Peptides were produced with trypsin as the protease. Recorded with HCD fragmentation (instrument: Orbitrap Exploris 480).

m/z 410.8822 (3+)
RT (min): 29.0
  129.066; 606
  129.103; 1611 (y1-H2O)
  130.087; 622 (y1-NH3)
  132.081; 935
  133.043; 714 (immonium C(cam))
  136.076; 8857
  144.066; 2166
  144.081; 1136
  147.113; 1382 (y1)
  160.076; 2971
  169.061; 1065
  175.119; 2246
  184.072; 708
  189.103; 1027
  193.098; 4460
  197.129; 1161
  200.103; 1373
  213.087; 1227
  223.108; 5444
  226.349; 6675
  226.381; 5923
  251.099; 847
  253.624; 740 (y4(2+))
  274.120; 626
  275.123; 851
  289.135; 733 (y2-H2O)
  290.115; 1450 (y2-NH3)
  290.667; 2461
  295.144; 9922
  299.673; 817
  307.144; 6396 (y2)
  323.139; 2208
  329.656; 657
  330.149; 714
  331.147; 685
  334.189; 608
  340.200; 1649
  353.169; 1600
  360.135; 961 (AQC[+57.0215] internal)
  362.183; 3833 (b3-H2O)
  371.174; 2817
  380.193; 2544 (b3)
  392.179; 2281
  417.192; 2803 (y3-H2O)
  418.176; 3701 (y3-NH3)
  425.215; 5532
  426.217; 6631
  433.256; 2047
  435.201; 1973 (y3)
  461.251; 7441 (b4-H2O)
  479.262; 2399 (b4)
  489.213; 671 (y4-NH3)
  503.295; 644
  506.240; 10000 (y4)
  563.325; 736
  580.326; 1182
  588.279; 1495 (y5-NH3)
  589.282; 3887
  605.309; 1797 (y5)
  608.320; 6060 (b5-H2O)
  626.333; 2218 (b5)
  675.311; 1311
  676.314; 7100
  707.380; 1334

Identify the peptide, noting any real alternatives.
ELHVFVAQC[+57.0215]K (0.99)

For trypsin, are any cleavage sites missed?
No missed sites.

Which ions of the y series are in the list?
y1, y2, y3, y4 and y5.

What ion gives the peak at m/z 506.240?
m/z 506.240 is identified as y4, representing the last 4 residues (AQCK), charge 1+.

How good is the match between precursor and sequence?
The mass error is +1.7 ppm, as the calculated m/z is 410.8815.